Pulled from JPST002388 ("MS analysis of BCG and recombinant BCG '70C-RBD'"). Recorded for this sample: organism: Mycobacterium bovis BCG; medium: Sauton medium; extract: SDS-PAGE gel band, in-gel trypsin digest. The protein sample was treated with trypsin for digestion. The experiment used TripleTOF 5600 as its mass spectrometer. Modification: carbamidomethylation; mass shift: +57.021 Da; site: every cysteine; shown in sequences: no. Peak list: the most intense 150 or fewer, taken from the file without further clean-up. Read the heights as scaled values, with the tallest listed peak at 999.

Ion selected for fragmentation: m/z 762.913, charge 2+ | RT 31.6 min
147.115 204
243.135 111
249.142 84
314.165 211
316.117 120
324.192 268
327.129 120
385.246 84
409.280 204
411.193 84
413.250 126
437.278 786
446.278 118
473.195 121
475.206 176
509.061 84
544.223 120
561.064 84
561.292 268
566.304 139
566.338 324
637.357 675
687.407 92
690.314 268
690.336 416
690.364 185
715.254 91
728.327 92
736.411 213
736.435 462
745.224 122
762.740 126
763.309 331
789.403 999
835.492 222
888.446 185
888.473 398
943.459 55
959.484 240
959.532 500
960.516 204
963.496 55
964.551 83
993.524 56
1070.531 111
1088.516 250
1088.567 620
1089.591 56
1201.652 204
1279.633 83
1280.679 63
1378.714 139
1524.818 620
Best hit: (pyro)-QLVIEAVVEDEAVK
Certainty: 0.99
Monoisotopic mass: 1523.8083 Da | Intensity explained: 58% | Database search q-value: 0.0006 | Measured neutral mass: 1523.811 Da | Stretches of unproven order: Q1-V3, E5-A6, D10-A12
Labelled peaks:
* 147.115 = y1
* 243.135 = int IE
* 316.117 = int DEA
* 324.192 = b3
* 409.280 = a4
* 437.278 = b4
* 561.292 = y5
* 637.357 = b6
* 690.336 = y6
* 736.435 = b7
* 789.403 = y7
* 835.492 = b8
* 888.473 = y8
* 964.551 = b9
* 1070.531 = y10-18
* 1088.567 = y10
* 1201.652 = y11
* 1279.633 = b12
* 1378.714 = b13
* 1524.818 = precursor